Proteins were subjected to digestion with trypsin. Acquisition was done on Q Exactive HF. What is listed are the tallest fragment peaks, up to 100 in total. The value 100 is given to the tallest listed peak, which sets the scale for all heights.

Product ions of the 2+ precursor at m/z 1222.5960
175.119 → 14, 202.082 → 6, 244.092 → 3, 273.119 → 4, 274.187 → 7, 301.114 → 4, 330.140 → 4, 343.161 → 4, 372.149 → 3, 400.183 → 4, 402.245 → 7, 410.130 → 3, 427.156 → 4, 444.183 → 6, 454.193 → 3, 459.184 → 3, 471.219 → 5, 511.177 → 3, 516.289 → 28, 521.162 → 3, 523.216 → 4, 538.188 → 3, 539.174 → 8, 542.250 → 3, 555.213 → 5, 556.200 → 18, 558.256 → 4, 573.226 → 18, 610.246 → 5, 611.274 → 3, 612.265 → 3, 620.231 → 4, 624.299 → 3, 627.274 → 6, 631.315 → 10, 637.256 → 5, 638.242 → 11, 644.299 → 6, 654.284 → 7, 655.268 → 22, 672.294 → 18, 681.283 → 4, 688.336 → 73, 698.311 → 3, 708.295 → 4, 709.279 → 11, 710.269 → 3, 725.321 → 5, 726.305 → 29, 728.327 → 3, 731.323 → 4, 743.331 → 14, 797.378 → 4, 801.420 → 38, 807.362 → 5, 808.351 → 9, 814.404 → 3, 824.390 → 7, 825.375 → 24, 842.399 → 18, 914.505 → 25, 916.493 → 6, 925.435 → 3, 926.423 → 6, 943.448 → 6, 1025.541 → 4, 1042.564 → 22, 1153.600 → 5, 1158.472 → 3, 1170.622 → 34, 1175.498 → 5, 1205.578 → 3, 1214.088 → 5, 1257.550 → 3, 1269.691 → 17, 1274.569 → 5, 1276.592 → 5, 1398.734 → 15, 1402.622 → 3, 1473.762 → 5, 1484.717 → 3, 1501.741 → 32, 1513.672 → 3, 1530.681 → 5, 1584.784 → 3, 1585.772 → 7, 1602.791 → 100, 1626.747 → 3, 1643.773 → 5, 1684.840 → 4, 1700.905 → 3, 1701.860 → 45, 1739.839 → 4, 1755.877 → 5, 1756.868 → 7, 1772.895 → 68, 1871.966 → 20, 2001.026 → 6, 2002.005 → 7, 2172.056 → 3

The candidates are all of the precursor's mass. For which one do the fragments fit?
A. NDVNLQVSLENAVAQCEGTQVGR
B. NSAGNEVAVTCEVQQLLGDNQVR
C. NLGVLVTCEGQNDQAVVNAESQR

B (NSAGNEVAVTCEVQQLLGDNQVR). Match counts for b and y ions: 2 for A, 32 for B and 1 for C.

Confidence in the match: 99%
Fragment assignments: y1 (175.119); b2 (202.082); NE internal (244.092); b3 (273.119); y2 (274.187); GNE internal (301.114); b4 (330.140); NEV internal (343.161); AGNE internal (372.149); GNEV internal (400.183); y3 (402.245); b5-NH3 (427.156); b5 (444.183); y4 (516.289); b6-H2O (555.213); b6-NH3 (556.200); b6 (573.226); y5 (631.315); a7 (644.299); b7-H2O (654.284); b7-NH3 (655.268); b7 (672.294); y6 (688.336); b8-H2O (725.321); b8-NH3 (726.305); b8 (743.331); y7 (801.420); a9 (814.404); b9-H2O (824.390); b9-NH3 (825.375); b9 (842.399); y8 (914.505); b10-H2O (925.435); b10-NH3 (926.423); b10 (943.448); y9-NH3 (1025.541); y9 (1042.564); y10-NH3 (1153.600); b12-NH3 (1158.472); y10 (1170.622); b12 (1175.498); precursor-NH3++ (1214.088); b13-NH3 (1257.550); y11 (1269.691); b13 (1274.569); y12 (1398.734); b14 (1402.622); y13-NH3 (1484.717); y13 (1501.741); b15 (1530.681); y14-H2O (1584.784); y14-NH3 (1585.772); y14 (1602.791); b16-NH3 (1626.747); b16 (1643.773); y15-NH3 (1684.840); y15 (1701.860); b17-NH3 (1739.839); y16-NH3 (1755.877); y16-NH3 13C (1756.868); y16 (1772.895); y17 (1871.966); y20 (2172.056)